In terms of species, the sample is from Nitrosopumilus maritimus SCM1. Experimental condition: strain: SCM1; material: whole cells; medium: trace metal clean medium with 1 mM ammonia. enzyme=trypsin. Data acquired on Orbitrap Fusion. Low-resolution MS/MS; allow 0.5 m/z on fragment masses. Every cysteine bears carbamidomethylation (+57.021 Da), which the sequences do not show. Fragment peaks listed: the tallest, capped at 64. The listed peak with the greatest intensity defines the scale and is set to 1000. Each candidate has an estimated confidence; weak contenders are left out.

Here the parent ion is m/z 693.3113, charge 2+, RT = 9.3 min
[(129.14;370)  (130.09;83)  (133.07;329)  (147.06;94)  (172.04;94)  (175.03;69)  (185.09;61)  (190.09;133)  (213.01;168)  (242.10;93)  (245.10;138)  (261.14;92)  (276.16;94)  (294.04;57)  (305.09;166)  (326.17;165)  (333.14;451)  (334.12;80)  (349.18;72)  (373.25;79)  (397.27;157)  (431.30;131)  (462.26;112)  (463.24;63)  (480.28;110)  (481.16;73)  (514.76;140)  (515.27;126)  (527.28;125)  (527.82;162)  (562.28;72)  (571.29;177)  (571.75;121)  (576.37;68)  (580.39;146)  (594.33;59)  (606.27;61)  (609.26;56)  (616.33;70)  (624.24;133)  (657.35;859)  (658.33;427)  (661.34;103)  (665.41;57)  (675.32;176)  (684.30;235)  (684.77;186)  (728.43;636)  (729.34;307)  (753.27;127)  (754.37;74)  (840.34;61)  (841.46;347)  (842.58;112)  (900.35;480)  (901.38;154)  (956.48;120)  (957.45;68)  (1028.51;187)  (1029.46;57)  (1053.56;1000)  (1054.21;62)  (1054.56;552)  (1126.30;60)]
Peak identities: y1 +R (175.03); y3 +QQ (431.30); y5 +PE (657.35); y6 +A (728.43); y7 +I (841.46); y8 +D (956.48); y9 +P (1053.56); b3 +DGC (333.14); a3 (305.09); b5-18 or y9^2+ (527.28); precursor-18^2+ (684.30); y7 M+1 (842.58); y8 M+1 (957.45)
Top hit: DGCPDIAPEQQR
Match probability: 0.99
Modifications: only the fixed ones | Mass error: +2.8 ppm | Intensity explained: 38% | Backbone bonds with an ion: 7 of 11 | Measured neutral mass: 1384.608 Da | Residues whose order the peaks leave open: D1-C3, P8-E9